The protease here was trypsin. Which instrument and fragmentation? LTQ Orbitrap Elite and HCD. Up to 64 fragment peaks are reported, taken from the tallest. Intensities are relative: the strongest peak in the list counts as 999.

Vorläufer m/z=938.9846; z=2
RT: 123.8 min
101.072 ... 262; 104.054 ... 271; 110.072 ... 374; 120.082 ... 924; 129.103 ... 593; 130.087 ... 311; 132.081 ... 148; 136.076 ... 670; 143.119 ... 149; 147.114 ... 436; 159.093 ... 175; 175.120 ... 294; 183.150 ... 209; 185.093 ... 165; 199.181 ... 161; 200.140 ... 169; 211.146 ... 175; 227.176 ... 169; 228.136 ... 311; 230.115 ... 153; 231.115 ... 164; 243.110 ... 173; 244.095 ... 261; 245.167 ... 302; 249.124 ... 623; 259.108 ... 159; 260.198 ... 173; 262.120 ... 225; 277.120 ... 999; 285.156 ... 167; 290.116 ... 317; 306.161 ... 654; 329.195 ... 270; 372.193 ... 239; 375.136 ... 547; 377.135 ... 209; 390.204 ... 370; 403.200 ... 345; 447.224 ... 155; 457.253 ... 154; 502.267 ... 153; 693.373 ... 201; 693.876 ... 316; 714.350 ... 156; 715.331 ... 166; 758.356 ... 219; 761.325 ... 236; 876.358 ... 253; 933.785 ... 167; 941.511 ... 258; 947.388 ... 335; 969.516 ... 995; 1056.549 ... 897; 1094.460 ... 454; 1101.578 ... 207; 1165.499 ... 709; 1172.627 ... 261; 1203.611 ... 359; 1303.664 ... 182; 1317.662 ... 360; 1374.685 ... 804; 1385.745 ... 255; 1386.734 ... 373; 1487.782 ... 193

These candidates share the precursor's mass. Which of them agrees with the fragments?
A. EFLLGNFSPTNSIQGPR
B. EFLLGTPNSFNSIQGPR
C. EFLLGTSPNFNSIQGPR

Answer: A

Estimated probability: 0.99
Annotation: 101.072 immonium Q; 120.082 immonium F; 175.120 y1; 249.124 a2; 259.108 b2-H2O; 277.120 b2; 285.156 LGN internal; 329.195 y3; 372.193 b3-H2O; 390.204 b3; 457.253 y4; 969.516 y9; 1056.549 y10; 1203.611 y11; 1317.662 y12; 1374.685 y13